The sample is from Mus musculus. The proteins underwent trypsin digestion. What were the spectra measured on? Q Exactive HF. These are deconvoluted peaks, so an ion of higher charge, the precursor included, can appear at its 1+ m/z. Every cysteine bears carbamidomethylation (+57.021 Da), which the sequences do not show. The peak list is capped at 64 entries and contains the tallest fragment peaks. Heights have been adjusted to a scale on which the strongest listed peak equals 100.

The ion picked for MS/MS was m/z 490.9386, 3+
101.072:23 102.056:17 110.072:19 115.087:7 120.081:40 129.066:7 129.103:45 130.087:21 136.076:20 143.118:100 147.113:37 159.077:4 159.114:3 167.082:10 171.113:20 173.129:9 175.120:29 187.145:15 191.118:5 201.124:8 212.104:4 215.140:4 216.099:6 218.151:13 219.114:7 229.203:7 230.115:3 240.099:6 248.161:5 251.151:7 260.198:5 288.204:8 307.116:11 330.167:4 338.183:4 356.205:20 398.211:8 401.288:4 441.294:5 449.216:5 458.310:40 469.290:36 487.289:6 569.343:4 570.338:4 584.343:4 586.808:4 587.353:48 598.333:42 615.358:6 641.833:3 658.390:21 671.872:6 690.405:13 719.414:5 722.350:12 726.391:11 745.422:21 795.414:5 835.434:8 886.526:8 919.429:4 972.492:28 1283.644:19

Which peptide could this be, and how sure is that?
RQALEQSAEGLIR (99%)

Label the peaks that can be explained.
- y1, 175.120
- y2, 288.204
- y3, 401.288
- y4, 458.310
- y5, 587.353
- y6, 658.390
- y7, 745.422
- b3, 356.205
- b4, 469.290
- b5, 598.333
- b6, 726.391
- y5-18, 569.343
- b7-18, 795.414
- b7-18(2+), 398.211
- a4, 441.294
- a5, 570.338
- imm. Q, 101.072
- imm. E, 102.056

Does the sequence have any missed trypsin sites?
1 found, after R1.

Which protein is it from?
Lysine-rich nucleolar protein 1 (Knop1, Q9Z2Q2), residues 107 to 119.